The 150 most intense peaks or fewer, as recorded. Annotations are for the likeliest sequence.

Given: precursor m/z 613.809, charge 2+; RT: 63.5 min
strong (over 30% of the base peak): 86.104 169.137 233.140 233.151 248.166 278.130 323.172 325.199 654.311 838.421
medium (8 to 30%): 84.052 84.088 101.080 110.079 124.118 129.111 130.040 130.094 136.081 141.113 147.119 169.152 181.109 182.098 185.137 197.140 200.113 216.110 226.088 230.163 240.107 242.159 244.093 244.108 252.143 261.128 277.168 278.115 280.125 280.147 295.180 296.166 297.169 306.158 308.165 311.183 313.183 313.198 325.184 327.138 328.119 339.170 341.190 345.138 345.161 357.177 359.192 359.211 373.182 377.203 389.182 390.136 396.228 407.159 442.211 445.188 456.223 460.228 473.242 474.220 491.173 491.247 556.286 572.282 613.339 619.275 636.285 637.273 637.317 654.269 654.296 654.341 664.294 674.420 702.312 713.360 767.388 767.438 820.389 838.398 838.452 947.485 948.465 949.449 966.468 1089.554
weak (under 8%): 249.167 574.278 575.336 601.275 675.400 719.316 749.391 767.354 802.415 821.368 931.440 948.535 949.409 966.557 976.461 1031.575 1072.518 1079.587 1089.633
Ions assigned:
ion	m/z
y(3) +ETK	377.203
y(4) +N	491.247
y(5) +Y	654.311
y(6) +I	767.388
y(7) +A	838.421
y(9) +LQ	1079.587
b(2) +M[+15.9949]L	261.128
b(3) +Q	389.182
b(4) +A	460.228
y(3)-18	359.192
y(4)-18	473.242
y(4)-17	474.220
y(5)-17	637.273
y(6)-18	749.391
y(8)-18	948.465
y(8)-17	949.449
b(4)-18	442.211
b(5)-17	556.286
Potential peptides: {"M[+15.9949]LQAIYNETK": 0.99}
Formula: C53H87N13O18S; Bonds covered: 7 of 9; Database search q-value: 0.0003; From protein: Ribosome-recycling factor (frr, P56398); Location: 1-10; Taxon: Helicobacter pylori; Precursor neutral mass: 1225.603 Da; Order not fixed by the main ion series: E8-K10

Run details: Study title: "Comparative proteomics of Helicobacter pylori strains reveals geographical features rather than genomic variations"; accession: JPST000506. The sample: organism: Helicobacter pylori. Proteins were subjected to digestion with trypsin.